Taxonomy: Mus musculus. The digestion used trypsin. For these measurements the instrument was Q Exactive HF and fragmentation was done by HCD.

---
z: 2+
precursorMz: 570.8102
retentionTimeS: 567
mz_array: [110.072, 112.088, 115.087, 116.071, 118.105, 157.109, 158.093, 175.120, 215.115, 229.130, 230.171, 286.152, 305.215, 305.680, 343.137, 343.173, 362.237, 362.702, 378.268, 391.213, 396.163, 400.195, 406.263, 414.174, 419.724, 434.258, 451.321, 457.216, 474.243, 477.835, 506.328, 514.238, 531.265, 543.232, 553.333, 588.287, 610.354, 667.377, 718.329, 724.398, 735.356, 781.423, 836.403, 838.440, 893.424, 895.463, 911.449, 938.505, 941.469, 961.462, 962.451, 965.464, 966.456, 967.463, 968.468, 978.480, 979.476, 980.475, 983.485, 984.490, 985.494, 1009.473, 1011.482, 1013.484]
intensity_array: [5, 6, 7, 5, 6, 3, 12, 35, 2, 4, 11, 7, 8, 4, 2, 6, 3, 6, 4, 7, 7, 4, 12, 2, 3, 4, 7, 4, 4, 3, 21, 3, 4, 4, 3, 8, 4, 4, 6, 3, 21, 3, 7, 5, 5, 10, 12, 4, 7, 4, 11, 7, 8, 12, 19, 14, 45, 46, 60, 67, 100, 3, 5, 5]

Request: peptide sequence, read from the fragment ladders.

Precursor (2+) at m/z 570.8102: neutral mass 1139.606 Da.

With water plus a proton (19.018) as the starting point, the y ladder from the C-terminus reads:
y1 175.120: +156.102 = R
y? 474.243: +299.123 = unidentified residues
y? 531.265: +57.022 = G
y? 588.287: +57.022 = G
y? 735.356: +147.069 = F
The gap from the last y ion to the whole peptide (MH+) is 405.26, which corresponds to T with the terminal +304.21

b ladder from the N-terminus, baseline proton = 1.007:
b1 406.263: +405.256 = T with the terminal +304.21
b2 553.333: +147.070 = F
b3 610.354: +57.021 = G
b4 667.377: +57.023 = G
b5 724.398: +57.021 = G
b6 781.423: +57.025 = G
b7 838.440: +57.017 = G
b8 895.463: +57.023 = G
From: last b ion; to: whole peptide (MH+ - H2O); difference: 227.14 = possibly A + R, or L/I + N, or Q + V (order not shown)

Between the cleavages of b 895.463 and y 175.120, by the precursor mass: 71.04 = A

The spectrum matches (tmtpro)-TFGGGGGGAR, whose calculated mass is 1139.601 Da.

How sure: 0.99
Identified fragments:
ion	m/z
y1 +R	175.120
y6	474.243
y7 +G	531.265
y8 +G	588.287
y9 +F	735.356
b1 +(tmtpro)-T	406.263
b2 +F	553.333
b3 +G	610.354
b4 +G	667.377
b5 +G	724.398
b6 +G	781.423
b7 +G	838.440
b8 +G	895.463
y1-H2O	157.109
y1-NH3	158.093
y2-NH3	229.130
y3-NH3	286.152
y4-NH3	343.173
y5-NH3	400.195
y6-NH3	457.216
y7-NH3	514.238
y9-NH3	718.329
a1	378.268
imm R-NH3	112.088
intact tag	305.215